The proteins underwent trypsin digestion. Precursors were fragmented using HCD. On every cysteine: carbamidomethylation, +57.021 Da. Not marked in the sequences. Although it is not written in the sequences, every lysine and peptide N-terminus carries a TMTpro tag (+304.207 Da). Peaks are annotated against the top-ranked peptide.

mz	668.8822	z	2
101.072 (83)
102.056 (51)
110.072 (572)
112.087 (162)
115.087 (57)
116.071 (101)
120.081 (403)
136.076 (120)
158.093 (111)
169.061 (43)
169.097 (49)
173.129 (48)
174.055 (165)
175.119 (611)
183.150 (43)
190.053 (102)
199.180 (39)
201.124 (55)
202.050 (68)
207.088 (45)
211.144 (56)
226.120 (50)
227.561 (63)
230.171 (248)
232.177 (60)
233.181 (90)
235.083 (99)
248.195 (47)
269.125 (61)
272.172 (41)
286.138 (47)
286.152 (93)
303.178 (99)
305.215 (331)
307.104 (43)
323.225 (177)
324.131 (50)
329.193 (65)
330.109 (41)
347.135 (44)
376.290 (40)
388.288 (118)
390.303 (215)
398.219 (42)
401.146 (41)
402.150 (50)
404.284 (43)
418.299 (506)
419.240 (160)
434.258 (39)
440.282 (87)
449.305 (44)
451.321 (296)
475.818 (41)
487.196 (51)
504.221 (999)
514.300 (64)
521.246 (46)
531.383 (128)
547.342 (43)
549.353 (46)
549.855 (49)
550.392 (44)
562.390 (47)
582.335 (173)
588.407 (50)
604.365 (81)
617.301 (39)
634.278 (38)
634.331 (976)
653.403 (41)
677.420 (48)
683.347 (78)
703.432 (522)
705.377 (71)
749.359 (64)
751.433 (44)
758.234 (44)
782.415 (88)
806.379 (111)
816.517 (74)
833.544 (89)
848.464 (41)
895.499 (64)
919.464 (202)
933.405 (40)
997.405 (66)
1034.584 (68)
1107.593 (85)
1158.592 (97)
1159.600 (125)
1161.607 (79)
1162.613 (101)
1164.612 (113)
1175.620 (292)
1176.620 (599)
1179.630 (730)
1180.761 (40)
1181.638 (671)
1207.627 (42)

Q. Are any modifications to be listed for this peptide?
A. Yes, namely dioxidation on W6.

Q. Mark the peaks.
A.
175.119,y1
303.178,y2
521.246,y3
634.331,y4
749.359,y5
806.379,y6
919.464,y7
418.299,b1
531.383,b2
588.407,b3
703.432,b4
816.517,b5
1034.584,b6
158.093,y1-NH3
286.152,y2-NH3
504.221,y3-NH3
617.301,y4-NH3
390.303,a1
286.138,internal LGD
101.072,immonium Q
112.087,immonium R-NH3
305.215,cleaved tag

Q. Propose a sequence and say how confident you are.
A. LLGDLW[Dioxidation]QR (very likely)

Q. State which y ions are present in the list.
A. y1, y2, y3, y4, y5, y6 and y7.

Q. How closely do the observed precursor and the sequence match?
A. The calculated m/z equals 668.8808; accordingly, the error equals +2.0 ppm.

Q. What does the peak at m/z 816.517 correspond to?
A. m/z 816.517: b5, the first 5 residues (LLGDL), charge 1+.